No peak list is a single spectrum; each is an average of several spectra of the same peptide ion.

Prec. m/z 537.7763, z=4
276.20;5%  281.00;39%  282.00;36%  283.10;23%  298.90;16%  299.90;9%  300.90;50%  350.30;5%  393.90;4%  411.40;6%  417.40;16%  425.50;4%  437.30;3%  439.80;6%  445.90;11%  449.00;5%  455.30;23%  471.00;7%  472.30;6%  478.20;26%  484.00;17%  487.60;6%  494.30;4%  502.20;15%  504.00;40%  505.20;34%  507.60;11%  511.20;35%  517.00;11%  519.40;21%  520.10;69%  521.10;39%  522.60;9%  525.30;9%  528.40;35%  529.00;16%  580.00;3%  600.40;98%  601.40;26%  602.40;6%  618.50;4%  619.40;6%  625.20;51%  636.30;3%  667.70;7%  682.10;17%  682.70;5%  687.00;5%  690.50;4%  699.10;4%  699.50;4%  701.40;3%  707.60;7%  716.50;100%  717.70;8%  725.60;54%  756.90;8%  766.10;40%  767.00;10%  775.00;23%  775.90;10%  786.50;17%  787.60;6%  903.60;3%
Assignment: FQTLAGHQHNDLSVPEVQK (very high)
Modifications: none; Chemical formula: C94H146N28O30; Share of listed intensity explained: 49%; Protein: Midasin (mdn1, O94248); Residues: 3567-3585; Organism: Schizosaccharomyces pombe
Matched peaks:
276.20;5%[b2]  281.00;39%[n/a]  282.00;36%[n/a]  283.10;23%[n/a]  298.90;16%[n/a]  299.90;9%[n/a]  300.90;50%[y5++]  350.30;5%[n/a]  393.90;4%[n/a]  411.40;6%[n/a]  417.40;16%[b11+++]  425.50;4%[n/a]  437.30;3%[n/a]  439.80;6%[n/a]  445.90;11%[n/a]  449.00;5%[n/a]  455.30;23%[n/a]  471.00;7%[n/a]  472.30;6%[b4-H2O]  478.20;26%[n/a]  484.00;17%[b13+++]  487.60;6%[n/a]  494.30;4%[n/a]  502.20;15%[n/a]  504.00;40%[n/a]  505.20;34%[n/a]  507.60;11%[y9++]  511.20;35%[y13+++ or b9++]  517.00;11%[b14+++]  519.40;21%[n/a]  520.10;69%[n/a]  521.10;39%[n/a]  522.60;9%[n/a]  525.30;9%[n/a]  528.40;35%[n/a]  529.00;16%[n/a]  580.00;3%[n/a]  600.40;98%[y5]  601.40;26%[y5 M+1]  602.40;6%[n/a]  618.50;4%[b6]  619.40;6%[n/a]  625.20;51%[b11++ or y17+++]  636.30;3%[n/a]  667.70;7%[n/a]  682.10;17%[b12++]  682.70;5%[n/a]  687.00;5%[n/a]  690.50;4%[n/a]  699.10;4%[n/a]  699.50;4%[y6]  701.40;3%[n/a]  707.60;7%[n/a]  716.50;100%[b13-H2O++]  717.70;8%[n/a]  725.60;54%[b13++]  756.90;8%[n/a]  766.10;40%[y13++]  767.00;10%[n/a]  775.00;23%[b14++]  775.90;10%[n/a]  786.50;17%[y7]  787.60;6%[y7 M+1]  903.60;3%[n/a]

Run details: Organism(s): Schizosaccharomyces pombe. Dissociation method: CID. Fragment tolerance: 0.5 m/z.